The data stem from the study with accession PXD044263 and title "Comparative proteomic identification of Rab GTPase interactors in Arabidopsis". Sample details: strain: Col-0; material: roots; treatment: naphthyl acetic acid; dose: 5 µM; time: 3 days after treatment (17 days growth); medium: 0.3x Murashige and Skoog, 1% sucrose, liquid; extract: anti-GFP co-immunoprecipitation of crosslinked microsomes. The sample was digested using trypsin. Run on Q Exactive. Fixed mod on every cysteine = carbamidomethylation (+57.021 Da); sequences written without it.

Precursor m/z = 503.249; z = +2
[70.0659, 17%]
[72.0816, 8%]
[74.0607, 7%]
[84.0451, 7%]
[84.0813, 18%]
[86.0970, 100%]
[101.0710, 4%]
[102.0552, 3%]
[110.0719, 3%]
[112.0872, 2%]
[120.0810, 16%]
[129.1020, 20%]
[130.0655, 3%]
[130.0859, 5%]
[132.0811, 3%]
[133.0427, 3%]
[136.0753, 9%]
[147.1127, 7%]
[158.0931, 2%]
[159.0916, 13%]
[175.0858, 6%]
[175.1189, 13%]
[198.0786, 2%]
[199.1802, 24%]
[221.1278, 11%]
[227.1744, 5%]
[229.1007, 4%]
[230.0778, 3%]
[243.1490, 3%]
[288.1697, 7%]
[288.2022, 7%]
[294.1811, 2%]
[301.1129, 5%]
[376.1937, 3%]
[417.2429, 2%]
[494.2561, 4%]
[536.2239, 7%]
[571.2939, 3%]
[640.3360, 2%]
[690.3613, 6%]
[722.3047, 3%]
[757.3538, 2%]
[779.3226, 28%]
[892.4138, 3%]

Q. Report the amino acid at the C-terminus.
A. R = arginine.

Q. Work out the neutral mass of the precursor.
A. Multiplying (m/z − 1.00728) by 2 gives a neutral mass of 1004.483 Da.

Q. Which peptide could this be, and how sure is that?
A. LLGWCSNR [near certain]

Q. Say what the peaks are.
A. 86.0970 (Imm-L/I) | 112.0872 (Imm-R-NH3) | 133.0427 (Imm-C(cam)) | 158.0931 (y(1)-NH3) | 159.0916 (Imm-W) | 175.1189 (y(1)) | 199.1802 (a(2)) | 227.1744 (b(2)) | 376.1937 (y(3)) | 536.2239 (y(4)) | 722.3047 (y(5)) | 779.3226 (y(6)) | 892.4138 (y(7))

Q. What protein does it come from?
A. LRR receptor-like serine/threonine-protein kinase RGI3 (RGI3, C0LGR3), residues 817 to 824 (other genes whose proteins hold it: 7).

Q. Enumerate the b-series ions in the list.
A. b2.